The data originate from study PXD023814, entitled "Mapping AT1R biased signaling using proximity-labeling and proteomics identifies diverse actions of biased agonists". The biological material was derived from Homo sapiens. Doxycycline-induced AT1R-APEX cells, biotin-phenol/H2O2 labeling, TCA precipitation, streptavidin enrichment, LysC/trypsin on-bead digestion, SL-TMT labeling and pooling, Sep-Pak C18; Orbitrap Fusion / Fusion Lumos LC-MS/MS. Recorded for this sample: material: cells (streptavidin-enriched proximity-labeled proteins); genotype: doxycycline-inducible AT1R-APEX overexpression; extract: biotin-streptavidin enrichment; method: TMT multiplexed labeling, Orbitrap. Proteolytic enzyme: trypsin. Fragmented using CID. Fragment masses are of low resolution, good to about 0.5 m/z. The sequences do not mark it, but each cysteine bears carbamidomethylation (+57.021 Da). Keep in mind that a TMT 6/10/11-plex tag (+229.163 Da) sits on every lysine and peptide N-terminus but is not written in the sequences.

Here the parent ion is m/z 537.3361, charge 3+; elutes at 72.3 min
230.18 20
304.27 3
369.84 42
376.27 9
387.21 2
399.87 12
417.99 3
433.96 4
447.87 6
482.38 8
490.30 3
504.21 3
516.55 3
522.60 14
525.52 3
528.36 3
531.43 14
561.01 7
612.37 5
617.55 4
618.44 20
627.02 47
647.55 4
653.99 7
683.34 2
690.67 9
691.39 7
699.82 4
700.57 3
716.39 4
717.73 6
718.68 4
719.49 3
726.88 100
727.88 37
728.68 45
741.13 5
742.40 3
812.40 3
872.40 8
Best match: STILVELINK with a sodium ion in place of a proton (+21.982 Da); the site is not settled - tentative
Peak identities:
y(1)	376.27
b(8)^2+	561.01
b(6)^2+	447.87
y(9)^2+	647.55
y(4)	716.39
y(2)	490.30